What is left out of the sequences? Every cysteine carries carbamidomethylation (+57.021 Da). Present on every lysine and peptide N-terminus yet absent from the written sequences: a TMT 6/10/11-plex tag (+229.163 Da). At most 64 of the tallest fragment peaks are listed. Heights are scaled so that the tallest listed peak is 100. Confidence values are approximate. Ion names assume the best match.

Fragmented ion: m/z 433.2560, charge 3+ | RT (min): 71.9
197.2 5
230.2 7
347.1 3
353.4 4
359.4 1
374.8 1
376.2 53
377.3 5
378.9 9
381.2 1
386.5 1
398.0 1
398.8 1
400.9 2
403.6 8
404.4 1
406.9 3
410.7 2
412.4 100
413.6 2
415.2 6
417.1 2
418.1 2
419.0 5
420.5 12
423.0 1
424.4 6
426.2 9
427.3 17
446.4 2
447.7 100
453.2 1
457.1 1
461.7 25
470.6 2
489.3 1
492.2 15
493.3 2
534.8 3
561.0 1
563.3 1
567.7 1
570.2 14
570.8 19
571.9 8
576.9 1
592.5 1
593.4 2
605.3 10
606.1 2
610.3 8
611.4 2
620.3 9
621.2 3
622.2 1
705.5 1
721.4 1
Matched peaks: 376.2: y1 +K, 447.7: y2 +A, 426.2: b6(2+), 461.7: b7(2+) or y7(2+), 427.3: prec-18(3+)
Match: FQSASTAK (80%); or something unlisted (20%)
Neutral mass: 1296.746 Da

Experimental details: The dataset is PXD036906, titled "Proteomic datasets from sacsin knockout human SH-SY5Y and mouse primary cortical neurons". Organism of origin: Mus musculus. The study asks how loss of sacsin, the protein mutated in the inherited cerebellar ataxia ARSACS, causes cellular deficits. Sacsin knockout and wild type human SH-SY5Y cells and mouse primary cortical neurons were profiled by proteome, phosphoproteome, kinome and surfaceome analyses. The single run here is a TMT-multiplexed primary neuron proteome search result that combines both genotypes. The sample was digested using trypsin. Method used for fragmentation: CID. Low-resolution MS/MS; allow 0.5 m/z on fragment masses.